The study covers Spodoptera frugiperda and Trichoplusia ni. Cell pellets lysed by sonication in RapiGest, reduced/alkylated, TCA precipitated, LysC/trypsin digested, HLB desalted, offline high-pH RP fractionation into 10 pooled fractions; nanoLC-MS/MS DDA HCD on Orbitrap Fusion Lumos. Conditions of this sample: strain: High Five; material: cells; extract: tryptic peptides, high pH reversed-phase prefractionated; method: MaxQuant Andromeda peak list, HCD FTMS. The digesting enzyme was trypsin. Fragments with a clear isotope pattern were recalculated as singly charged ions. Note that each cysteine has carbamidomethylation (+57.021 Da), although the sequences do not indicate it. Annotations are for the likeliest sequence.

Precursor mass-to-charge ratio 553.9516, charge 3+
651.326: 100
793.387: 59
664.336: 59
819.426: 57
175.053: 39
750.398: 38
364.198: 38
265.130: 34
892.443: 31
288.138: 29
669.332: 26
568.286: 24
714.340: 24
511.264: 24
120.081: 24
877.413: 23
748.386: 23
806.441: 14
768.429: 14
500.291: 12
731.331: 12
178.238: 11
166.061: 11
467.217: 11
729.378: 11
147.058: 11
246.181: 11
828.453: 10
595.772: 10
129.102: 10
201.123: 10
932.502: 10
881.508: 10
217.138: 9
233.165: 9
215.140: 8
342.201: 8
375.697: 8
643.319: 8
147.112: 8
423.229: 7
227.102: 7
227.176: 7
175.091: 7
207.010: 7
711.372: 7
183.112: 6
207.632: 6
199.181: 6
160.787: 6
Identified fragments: 147.112: y1 +K, 246.181: y2 +V, 664.336: y6, 793.387: y7 +E, 892.443: y8 +V, 166.061: b1 +(+27.99)-H, 265.130: b2 +V, 364.198: b3 +V, 511.264: b4 +F, 568.286: b5 +G, 669.332: b6 +T, 129.102: y1-H2O, 729.378: y7-CH4SO, 651.326: b6-H2O, 750.398: b7-H2O, 375.697: b7-H2O++, 183.112: int(TV-H2O), 201.123: int(TV), 120.081: imm F
Peptide call: (+27.99)-HVVFGTVVEGM(+15.99)DVVK - high
PTMs: formylation on the N-terminus and oxidation on M11
Elemental formula: C74H118N18O23S
Monoisotopic mass: 1658.8338 Da
Precursor mass error: -0.5 ppm
Bond coverage: 11 of 14
Measured neutral mass: 1658.833 Da
Residues whose order the peaks leave open: G10-V13